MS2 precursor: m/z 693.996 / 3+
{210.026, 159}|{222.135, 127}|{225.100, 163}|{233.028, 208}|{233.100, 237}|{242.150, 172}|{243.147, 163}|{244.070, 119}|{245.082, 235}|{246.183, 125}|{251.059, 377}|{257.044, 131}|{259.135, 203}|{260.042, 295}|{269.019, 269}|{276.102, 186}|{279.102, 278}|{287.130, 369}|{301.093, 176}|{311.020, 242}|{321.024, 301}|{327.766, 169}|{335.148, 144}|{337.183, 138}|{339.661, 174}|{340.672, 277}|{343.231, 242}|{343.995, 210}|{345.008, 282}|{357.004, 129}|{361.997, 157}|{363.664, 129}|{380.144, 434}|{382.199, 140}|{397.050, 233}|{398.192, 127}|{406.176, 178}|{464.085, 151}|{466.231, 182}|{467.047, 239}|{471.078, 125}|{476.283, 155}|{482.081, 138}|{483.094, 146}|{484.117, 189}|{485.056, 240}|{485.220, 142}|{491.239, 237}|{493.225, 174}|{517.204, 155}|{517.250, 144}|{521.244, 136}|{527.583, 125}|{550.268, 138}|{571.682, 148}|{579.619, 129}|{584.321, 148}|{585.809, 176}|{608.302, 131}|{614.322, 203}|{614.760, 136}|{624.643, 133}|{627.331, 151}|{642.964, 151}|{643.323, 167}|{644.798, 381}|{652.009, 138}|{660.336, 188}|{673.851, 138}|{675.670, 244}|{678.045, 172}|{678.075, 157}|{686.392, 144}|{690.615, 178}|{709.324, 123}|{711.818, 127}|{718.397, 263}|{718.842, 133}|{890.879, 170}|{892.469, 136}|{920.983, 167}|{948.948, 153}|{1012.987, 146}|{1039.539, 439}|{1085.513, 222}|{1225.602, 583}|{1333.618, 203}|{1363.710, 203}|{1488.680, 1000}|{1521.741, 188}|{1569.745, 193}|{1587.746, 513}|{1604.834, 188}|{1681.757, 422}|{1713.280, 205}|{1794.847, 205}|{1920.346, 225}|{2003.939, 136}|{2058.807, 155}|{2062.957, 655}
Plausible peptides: {"YDTIVEAFGLC(cam)SHEDPVK": "90%"}
PTMs: carbamidomethylation on C11
Monoisotopic mass: 2078.9619 Da
Explained intensity: 16%
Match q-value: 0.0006
Protein's organism: Saccharomyces cerevisiae
Stretches of unproven order: Y1-D2, E6-A7, F8-D15, V17-K18
Peak assignments:
- 246.183: y2+
- 279.102: b2+
- 343.231: y3+
- 380.144: b3+
- 493.225: b4+
- 644.798: y11++
- 1488.680: y13+
- 1569.745: y14-H2O+
- 1587.746: y14+

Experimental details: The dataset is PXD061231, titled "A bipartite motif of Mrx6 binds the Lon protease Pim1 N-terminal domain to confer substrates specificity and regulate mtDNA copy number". Species sampled: Saccharomyces cerevisiae. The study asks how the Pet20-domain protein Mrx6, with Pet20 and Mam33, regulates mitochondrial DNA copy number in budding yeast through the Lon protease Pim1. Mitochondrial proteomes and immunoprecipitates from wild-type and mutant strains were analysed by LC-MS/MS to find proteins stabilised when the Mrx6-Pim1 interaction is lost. Sample details: material: mitochondria. The peptides result from digestion with trypsin. The instrument used was impact II. The software merged each recognised isotope cluster into one peak at charge 1.